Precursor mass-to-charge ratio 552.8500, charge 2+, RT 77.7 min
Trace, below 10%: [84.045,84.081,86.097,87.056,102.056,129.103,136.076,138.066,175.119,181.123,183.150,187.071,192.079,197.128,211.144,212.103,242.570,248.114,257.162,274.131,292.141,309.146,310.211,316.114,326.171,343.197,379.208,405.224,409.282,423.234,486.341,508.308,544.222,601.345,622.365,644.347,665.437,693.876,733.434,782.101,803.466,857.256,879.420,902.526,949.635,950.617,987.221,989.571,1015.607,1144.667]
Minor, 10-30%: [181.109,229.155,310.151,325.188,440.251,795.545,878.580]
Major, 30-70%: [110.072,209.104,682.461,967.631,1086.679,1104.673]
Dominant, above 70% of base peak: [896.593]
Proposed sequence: HATLPVLVVR
Confidence: 99%
Mods: none; Calculated monoisotopic mass: 1103.6815 Da; Mass error: +3.6 ppm; Matched intensity: 66%; Measured neutral mass: 1103.685 Da; Residues the ladder does not order: P5-V6, L7-V9
Fragment assignments:
* 175.119 = y1
* 486.341 = y4
* 682.461 = y6
* 795.545 = y7
* 896.593 = y8
* 967.631 = y9
* 209.104 = b2
* 310.151 = b3
* 423.234 = b4
* 257.162 = y2-NH3
* 665.437 = y6-NH3
* 878.580 = y8-H2O
* 292.141 = b3-H2O
* 405.224 = b4-H2O
* 601.345 = b6-H2O
* 181.109 = a2
* 183.150 = int LP-CO
* 197.128 = int PV
* 211.144 = int LP
* 310.211 = int LPV
* 409.282 = int PVLV
* 86.097 = imm. L/I
* 110.072 = imm. H

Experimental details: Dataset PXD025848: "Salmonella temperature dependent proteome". organism=Salmonella enterica subsp. enterica serovar Typhimurium str. 14028S. Sample conditions: strain: 14028s (NCTC 12023); genotype: wild type; material: whole cell lysate; treatment: growth temperature 20 °C; medium: LB medium. The digestion used trypsin. Instrument for these spectra: Q Exactive.